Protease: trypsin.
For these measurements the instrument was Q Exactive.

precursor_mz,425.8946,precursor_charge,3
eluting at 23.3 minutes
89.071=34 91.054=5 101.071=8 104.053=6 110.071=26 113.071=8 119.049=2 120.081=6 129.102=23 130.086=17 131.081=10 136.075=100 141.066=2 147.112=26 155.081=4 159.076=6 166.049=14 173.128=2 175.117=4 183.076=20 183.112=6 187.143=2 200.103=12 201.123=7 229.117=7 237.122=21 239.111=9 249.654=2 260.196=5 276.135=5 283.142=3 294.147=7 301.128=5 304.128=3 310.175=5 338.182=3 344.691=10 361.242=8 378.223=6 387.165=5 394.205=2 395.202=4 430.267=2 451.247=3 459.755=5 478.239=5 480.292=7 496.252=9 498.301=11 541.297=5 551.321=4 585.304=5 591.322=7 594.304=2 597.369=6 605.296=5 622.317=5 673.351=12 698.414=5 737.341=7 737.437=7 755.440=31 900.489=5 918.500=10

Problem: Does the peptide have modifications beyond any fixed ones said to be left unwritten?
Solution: No, none to report.

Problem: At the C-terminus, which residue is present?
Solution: K, lysine.

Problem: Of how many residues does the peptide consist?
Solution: It has 12 residues.

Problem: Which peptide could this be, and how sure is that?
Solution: AQGTYGTVHTIK (0.99)

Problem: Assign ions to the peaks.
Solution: {"imm(Y)": 136.075, "y(7)": 755.440, "imm(H)": 110.071, "y(1)": 147.112, "y(1)-H2O": 129.102, "b(2)-NH3": 183.076, "y(1)-NH3": 130.086, "b(2)": 200.103, "y(4)": 498.301, "internal GT-CO": 131.081, "y(8)": 918.500, "b(3)-H2O": 239.111, "y(3)": 361.242, "imm(Q)": 101.071, "y(4)-H2O": 480.292, "internal TV": 201.123, "y(7)-H2O": 737.437, "y(5)": 597.369, "internal GT": 159.076, "y(7)²⁺": 378.223, "internal TV-H2O": 183.112, "y(8)²⁺": 459.755, "y(6)": 698.414, "y(8)-H2O": 900.489, "y(2)": 260.196, "internal GTVH": 395.202, "internal TVH": 338.182, "y(8)-NH3²⁺": 451.247, "internal TV-CO": 173.128, "y(4)²⁺": 249.654, "internal GT-H2O": 141.066, "y(11)-NH3²⁺": 594.304}